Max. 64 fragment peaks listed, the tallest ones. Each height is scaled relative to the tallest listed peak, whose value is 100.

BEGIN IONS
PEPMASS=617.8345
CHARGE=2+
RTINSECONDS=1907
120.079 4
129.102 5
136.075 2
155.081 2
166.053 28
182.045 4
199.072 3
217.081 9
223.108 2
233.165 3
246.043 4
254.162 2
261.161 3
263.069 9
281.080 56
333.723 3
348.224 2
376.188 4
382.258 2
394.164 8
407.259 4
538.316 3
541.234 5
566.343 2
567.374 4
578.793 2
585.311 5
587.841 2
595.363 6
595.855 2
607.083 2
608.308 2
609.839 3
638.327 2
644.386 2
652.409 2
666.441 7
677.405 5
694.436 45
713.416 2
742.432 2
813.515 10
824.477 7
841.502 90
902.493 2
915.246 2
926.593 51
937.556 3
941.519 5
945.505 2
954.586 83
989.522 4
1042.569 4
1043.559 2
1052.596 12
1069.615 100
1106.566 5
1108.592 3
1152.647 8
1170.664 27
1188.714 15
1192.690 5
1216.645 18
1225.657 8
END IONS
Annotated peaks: 166.053 (y1 +M[+15.9949]), 281.080 (y2 +D), 394.164 (y3 +I), 541.234 (y4 +F), 1106.566 (y9), 382.258 (b3 +KPR), 595.363 (b5 +NV), 694.436 (b6 +V), 841.502 (b7 +F), 954.586 (b8 +I), 1069.615 (b9 +D), 217.081 (y2-CH4SO), 263.069 (y2-H2O), 1042.569 (y9-CH4SO), 677.405 (b6-NH3), 824.477 (b7-NH3), 937.556 (b8-NH3), 1052.596 (b9-NH3), 567.374 (a5), 666.441 (a6), 926.593 (a8), 233.165 (int(FI-CO)), 254.162 (int(PR)), 261.161 (int(FI)), 376.188 (int(FID)), 566.343 (int(PRNVV)), 120.079 (imm(F))
Interpretation: KPRNVVFIDM[+15.9949], 99%
Elemental formula: C55H91N15O15S
Calculated mass: 1233.6540 Da
Backbone bonds with an ion: 7 of 9
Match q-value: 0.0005
Protein's organism: Homo sapiens
Measured neutral mass: 1233.654 Da
Residues the ladder does not order: P2-R3, N4-V5

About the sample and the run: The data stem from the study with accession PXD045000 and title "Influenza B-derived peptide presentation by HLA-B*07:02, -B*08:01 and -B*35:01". Sampled organism(s): Homo sapiens. Experimental condition: strain: C1R.B*07:02; material: B-lymphoblastoid cells; genotype: transfected with HLA-B*07:02; treatment: uninfected; extract: HLA class I peptides immunopurified with W6/32 antibody; fraction: pool 3. Enzyme: none (no digestion step). MS used: Q Exactive.